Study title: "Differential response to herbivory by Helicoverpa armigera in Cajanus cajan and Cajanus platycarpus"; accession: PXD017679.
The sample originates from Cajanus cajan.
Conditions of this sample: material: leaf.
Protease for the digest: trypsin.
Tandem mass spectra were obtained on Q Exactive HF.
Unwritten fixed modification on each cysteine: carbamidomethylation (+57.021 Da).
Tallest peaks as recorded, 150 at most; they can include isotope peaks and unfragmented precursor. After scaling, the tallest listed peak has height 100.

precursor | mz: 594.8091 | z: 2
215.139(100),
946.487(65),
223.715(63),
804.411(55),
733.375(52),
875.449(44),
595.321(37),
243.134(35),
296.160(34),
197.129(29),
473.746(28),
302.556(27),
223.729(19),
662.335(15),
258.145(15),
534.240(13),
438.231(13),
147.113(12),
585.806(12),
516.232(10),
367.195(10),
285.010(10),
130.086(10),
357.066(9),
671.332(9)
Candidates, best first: {"ELAAAAKEEEK": "very strong, 99%"}
Precursor error: +0.2 ppm | Bond coverage: 7 of 10 | Protein: peptidylprolyl isomerase (KK1_033734, A0A151RQB8) | Residues: 146-156 | Measured neutral mass: 1187.604 Da
Fragment matches:
215.139: a2
946.487: y9
804.411: y7
733.375: y6
875.449: y8
243.134: b2
296.160: b3-H2O
473.746: y9++
662.335: y5
258.145: y2-H2O
534.240: y4
438.231: y8++
147.113: y1
585.806: parent-H2O++
516.232: y4-H2O
367.195: y6++
130.086: y1-NH3